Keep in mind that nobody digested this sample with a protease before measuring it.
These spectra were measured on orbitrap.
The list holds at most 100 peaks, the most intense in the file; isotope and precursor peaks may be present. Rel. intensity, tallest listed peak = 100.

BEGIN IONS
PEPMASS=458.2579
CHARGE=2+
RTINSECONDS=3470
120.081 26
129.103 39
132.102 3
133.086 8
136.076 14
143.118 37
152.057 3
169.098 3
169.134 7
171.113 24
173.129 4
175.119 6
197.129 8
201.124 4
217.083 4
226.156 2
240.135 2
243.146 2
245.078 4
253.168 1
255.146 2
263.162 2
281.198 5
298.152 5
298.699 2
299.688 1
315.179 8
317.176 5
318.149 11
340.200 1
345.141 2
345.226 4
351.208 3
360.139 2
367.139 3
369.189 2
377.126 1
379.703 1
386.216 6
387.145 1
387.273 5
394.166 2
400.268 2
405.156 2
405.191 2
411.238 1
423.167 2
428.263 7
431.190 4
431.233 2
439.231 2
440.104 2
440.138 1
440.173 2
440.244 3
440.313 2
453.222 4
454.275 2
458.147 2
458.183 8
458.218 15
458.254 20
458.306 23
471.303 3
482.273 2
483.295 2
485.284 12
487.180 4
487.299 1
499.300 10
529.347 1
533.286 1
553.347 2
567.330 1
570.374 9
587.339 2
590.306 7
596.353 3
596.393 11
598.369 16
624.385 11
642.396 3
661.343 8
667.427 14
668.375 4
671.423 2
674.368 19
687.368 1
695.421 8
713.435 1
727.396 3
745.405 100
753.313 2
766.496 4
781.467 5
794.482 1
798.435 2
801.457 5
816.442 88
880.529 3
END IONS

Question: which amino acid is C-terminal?
Cysteine, i.e. C.

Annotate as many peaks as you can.
y7 at 745.405, y8 at 816.442, a2 at 143.118, b2 at 171.113, y6 at 674.368, b6 at 598.369, a7 at 667.427, b5 at 485.284, y3 at 318.149, a6 at 570.374, internal ASR at 315.179, internal PV at 197.129, b7 at 695.421, internal ASRL at 428.263, internal PV-CO at 169.134, internal AASR at 386.216, y7-H2O at 727.396, y8-H2O at 798.435, b5++ at 243.146, internal SRLP at 454.275, y4 at 431.233, y5 at 587.339, b6++ at 299.688

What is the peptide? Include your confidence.
VAASRLPVC
Certainty: 99%

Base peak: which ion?
m/z 745.405 is y7: the last 7 residues (ASRLPVC), charge 1+.

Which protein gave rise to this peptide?
Coiled-coil domain-containing protein 97 (CCDC97, Q96F63), residues 70 to 78.

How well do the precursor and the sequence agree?
The calculated value is m/z 458.2577, and the resulting error is +0.5 ppm.

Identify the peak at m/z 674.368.
The peak at m/z 674.368 is the ion y6, which here means the last 6 residues (SRLPVC), charge 1+.